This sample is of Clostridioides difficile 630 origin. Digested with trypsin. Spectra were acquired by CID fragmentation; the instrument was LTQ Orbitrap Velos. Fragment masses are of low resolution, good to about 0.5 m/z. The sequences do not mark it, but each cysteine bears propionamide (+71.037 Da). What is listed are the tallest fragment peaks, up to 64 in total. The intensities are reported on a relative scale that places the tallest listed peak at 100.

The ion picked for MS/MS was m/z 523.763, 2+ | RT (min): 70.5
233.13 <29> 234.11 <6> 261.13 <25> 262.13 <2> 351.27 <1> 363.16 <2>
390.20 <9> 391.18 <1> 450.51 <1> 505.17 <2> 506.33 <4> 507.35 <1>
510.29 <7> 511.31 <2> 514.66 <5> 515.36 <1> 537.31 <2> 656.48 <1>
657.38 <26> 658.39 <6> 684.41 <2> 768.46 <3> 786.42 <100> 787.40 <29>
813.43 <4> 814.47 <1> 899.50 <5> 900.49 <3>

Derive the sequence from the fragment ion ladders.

Precursor m/z 523.763 at 2+ works out to 1045.511 Da neutral mass.

In the y series, reading runs from the C-terminus and begins at water plus a proton (19.018):
y? 510.29: +491.27 = an unresolved gap
y? 657.38: +147.09 = F
y? 786.42: +129.04 = E
y? 899.50: +113.08 = L/I
Gap from the last y ion to MH+: 147.02 = F

b ions, from the N-terminus, starting at a proton (1.007):
b2 261.13: +260.12 = a mass that would fit E + M, or F + L/I, or L/I + M(+15.99), or P + Y
b3 390.20: +129.07 = E
b4 537.31: +147.11 = F
b5 684.41: +147.10 = F
b6 813.43: +129.02 = E
b7 900.49: +87.06 = S
Remainder from the last b ion to MH+ minus water: 128.02 = K/Q

The match is FLEFFESK (calculated mass 1045.512 Da). The steps do not tell L from I or K from Q, so the letters chosen there are not shown by the ladders.

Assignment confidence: almost certain
Identified fragments: 233.13 a2+, 261.13 b2+, 390.20 b3+, 391.18 b3+ isotope, 510.29 y4+, 511.31 y4+ isotope, 514.66 p-H2O++, 537.31 b4+, 657.38 y5+, 658.39 y5+ isotope, 684.41 b5+, 768.46 y6-H2O+, 786.42 y6+, 787.40 y6+ isotope, 813.43 b6+, 814.47 b6+ isotope, 899.50 y7+, 900.49 b7+